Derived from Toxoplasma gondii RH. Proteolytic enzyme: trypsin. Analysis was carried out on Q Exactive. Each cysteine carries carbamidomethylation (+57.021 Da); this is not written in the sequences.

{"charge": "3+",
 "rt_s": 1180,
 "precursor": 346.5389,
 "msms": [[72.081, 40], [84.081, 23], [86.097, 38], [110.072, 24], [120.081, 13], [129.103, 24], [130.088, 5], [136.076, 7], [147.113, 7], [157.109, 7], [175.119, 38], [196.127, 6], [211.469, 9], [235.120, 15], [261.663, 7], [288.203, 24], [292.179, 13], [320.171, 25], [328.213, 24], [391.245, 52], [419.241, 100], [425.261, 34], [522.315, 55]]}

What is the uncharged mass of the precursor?
(m/z − 1.00728) × 3 = 1036.595 Da.

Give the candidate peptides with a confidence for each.
RYVPPHLR
Probability: 0.99

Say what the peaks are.
72.081 Imm-V | 86.097 Imm-L/I | 110.072 Imm-H | 136.076 Imm-Y | 157.109 y1-H2O | 175.119 y1 | 235.120 int PH | 261.663 y4(2+) | 288.203 y2 | 292.179 a2 | 320.171 b2 | 391.245 a3 | 419.241 b3 | 425.261 y3 | 522.315 y4

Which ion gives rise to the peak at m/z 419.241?
The ion at m/z 419.241 is b3, corresponding to the first 3 residues (RYV), charge 1+.

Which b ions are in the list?
b2 and b3.

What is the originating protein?
RNA helicase (BN1205_067220, B9PMM2), residues 30 to 37.